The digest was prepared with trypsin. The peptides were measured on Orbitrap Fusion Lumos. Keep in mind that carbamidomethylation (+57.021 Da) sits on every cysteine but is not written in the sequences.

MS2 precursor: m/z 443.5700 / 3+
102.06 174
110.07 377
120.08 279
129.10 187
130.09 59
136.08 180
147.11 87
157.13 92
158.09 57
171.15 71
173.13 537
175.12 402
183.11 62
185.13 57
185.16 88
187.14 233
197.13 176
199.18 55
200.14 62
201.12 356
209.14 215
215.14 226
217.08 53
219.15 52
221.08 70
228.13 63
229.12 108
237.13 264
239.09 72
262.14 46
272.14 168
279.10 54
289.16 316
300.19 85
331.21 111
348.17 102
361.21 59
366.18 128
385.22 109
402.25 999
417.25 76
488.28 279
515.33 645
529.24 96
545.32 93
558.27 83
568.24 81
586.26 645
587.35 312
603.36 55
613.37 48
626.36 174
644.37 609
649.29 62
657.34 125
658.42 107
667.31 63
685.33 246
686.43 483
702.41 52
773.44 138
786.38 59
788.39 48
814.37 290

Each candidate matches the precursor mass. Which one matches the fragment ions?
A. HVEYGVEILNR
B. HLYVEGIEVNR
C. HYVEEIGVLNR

A, peptide HVEYGVEILNR. Looking at matched b and y ions, we get 11 for A, 2 for B and 4 for C.

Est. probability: 0.99
Fragment assignments: 102.06 -> Imm-E; 110.07 -> Imm-H; 136.08 -> Imm-Y; 158.09 -> y1-NH3; 175.12 -> y1; 200.14 -> internal-LN-CO; 209.14 -> a2; 228.13 -> internal-LN; 229.12 -> internal-VE; 237.13 -> b2; 272.14 -> y2-NH3; 289.16 -> y2; 348.17 -> b3-H2O; 366.18 -> b3; 385.22 -> y3-NH3; 402.25 -> y3; 515.33 -> y4; 529.24 -> b4; 558.27 -> a5; 586.26 -> b5; 626.36 -> y5-H2O; 644.37 -> y5; 657.34 -> a6; 685.33 -> b6; 786.38 -> a7; 814.37 -> b7
Probable second peptide in the scan: SIVVAIER [z=2] - 201.12 -> b2; 300.19 -> b3; 417.25 -> y3; 488.28 -> y4; 587.35 -> y5